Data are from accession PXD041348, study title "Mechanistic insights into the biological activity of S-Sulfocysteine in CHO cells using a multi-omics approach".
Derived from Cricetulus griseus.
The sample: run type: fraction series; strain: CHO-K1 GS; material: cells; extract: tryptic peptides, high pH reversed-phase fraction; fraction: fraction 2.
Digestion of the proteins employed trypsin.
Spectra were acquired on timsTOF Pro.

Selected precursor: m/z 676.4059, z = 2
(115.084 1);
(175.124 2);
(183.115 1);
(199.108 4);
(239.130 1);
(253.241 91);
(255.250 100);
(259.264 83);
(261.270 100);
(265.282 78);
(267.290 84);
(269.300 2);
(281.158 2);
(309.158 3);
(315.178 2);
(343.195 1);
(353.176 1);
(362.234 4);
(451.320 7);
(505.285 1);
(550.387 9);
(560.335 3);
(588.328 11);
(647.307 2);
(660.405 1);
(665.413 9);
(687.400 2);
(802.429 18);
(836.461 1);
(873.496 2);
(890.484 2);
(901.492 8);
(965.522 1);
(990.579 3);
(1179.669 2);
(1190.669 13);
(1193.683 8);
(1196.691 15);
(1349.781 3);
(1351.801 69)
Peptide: [+304.2071]-GPEVDVK[+304.2071]
Certainty: 90%
Explained intensity: 19%; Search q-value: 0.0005; From protein: Neuroblast differentiation-associated protein AHNAK isoform X20 (Ahnak, A0A9J7GVT0); Residues: 1734-1740; Species: Cricetulus griseus; Precursor neutral mass: 1350.797 Da; Residues whose order the peaks leave open: P2-E3
Peak annotations:
b1	362.234
y1	451.320
y2	550.387
a3	560.335
b3	588.328
y3	665.413
b4	687.400
b5	802.429
a6	873.496
b6	901.492
y6	990.579
precursor	1351.801